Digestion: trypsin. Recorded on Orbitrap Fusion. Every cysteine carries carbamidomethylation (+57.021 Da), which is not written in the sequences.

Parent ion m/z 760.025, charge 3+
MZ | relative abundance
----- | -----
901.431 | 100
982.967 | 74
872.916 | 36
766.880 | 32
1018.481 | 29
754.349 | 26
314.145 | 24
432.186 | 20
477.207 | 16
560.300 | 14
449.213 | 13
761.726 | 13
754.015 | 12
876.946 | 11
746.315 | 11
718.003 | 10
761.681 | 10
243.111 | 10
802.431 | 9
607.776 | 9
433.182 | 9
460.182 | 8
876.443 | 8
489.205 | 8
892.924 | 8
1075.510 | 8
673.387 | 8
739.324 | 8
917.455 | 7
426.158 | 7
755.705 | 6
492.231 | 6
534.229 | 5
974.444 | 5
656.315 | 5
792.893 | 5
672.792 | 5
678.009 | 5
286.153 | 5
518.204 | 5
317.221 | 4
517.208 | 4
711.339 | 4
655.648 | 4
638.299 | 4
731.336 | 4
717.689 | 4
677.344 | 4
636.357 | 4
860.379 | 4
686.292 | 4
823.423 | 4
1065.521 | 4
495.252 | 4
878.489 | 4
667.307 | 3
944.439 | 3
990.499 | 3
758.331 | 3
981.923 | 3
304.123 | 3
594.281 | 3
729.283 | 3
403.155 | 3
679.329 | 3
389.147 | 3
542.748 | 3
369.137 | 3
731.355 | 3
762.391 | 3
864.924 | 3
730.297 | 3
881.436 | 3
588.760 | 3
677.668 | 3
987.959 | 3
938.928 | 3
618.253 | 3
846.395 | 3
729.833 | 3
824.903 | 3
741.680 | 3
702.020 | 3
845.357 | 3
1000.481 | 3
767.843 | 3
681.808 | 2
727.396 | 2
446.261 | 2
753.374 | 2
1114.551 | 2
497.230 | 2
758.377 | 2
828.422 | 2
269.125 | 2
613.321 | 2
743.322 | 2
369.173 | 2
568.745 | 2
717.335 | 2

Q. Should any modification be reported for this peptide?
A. No, there is none to report.

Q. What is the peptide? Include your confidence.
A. GANAYGPDPKNEFDELNEIGK (99%)

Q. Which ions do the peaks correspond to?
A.
| m/z | ion |
|---|---|
| 317.221 | y3 |
| 446.261 | y4 |
| 560.300 | y5 |
| 673.387 | y6 |
| 802.431 | y7 |
| 917.455 | y8 |
| 766.880 | y13²⁺ |
| 872.916 | y15²⁺ |
| 901.431 | y16²⁺ |
| 982.967 | y17²⁺ |
| 1018.481 | y18²⁺ |
| 1075.510 | y19²⁺ |
| 717.335 | y19³⁺ |
| 243.111 | b3 |
| 314.145 | b4 |
| 477.207 | b5 |
| 534.229 | b6 |
| 746.315 | b8 |
| 607.776 | b12²⁺ |
| 758.377 | y13-NH3²⁺ |
| 892.924 | y16-NH3²⁺ |
| 974.444 | y17-NH3²⁺ |
| 460.182 | b5-NH3 |
| 517.208 | b6-NH3 |
| 729.283 | b8-NH3 |
| 672.792 | b13-NH3²⁺ |
| 730.297 | b14-NH3²⁺ |
| 286.153 | a4 |
| 449.213 | a5 |
| 754.015 | parent-H2O³⁺ |
| 754.349 | parent-NH3³⁺ |
| 731.336 | int. PKNEFD |